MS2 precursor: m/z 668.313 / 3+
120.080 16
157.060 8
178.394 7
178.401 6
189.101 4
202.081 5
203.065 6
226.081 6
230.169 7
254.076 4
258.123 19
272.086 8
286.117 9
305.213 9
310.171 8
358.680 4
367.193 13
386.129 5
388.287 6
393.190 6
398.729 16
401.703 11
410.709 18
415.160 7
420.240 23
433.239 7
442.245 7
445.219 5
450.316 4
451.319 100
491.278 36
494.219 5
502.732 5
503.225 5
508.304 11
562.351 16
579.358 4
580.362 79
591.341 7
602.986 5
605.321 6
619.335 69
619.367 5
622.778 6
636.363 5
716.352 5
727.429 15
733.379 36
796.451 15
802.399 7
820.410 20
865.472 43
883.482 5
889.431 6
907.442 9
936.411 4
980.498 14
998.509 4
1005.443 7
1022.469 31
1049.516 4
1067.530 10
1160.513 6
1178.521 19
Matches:
  (+304.21)-DAQNSSDSS(+79.97)FEK(+304.21), 0.95
Modifications: a TMTpro tag on the N-terminus, phosphorylation on S9 and a TMTpro tag on K12
Formula: C68[13C]14H130N17[15N]4O34P
Calculated mass: 2001.9178 Da
Bonds covered: 10 of 11
Protein: ATPase family AAA domain-containing protein 2 (ATAD2, Q6PL18)
Protein positions: 80-91
Organism: Homo sapiens
Observed mass: 2001.917 Da
Stretches of unproven order: S8-S9
Peak labels:
120.080 16 imm. F
157.060 8 ?
178.394 7 ?
178.401 6 ?
189.101 4 ?
202.081 5 internal NS
203.065 6 internal SD
226.081 6 ?
230.169 7 ?
254.076 4 ?
258.123 19 ?
272.086 8 ?
286.117 9 ?
305.213 9 whole tag
310.171 8 ?
358.680 4 ?
367.193 13 ?
386.129 5 ?
388.287 6 ?
393.190 6 ?
398.729 16 y4-H3PO4 2+
401.703 11 ?
410.709 18 ?
415.160 7 ?
420.240 23 b1
433.239 7 ?
442.245 7 y5-H3PO4 2+
445.219 5 ?
450.316 4 ?
451.319 100 y1
491.278 36 b2
494.219 5 ?
502.732 5 ?
503.225 5 ?
508.304 11 ?
562.351 16 y2-H2O
579.358 4 ?
580.362 79 y2
591.341 7 a3
602.986 5 ?
605.321 6 ?
619.335 69 b3
619.367 5 ?
622.778 6 ?
636.363 5 ?
716.352 5 b4-NH3
727.429 15 y3
733.379 36 b4
796.451 15 y4-H3PO4
802.399 7 b5-H2O
820.410 20 b5
865.472 43 ?
883.482 5 y5-H3PO4
889.431 6 b6-H2O
907.442 9 b6
936.411 4 ?
980.498 14 ?
998.509 4 y6-H3PO4
1005.443 7 b7-NH3
1022.469 31 b7
1049.516 4 ?
1067.530 10 ?
1160.513 6 ?
1178.521 19 b9-H3PO4

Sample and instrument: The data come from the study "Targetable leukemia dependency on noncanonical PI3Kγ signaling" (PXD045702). The biological material was derived from Homo sapiens. Recorded for this sample: extract: phosphopeptide enrichment (Fe-NTA). Protein cleavage by trypsin. Instrument used: Orbitrap Fusion Lumos. Fragmentation used: HCD.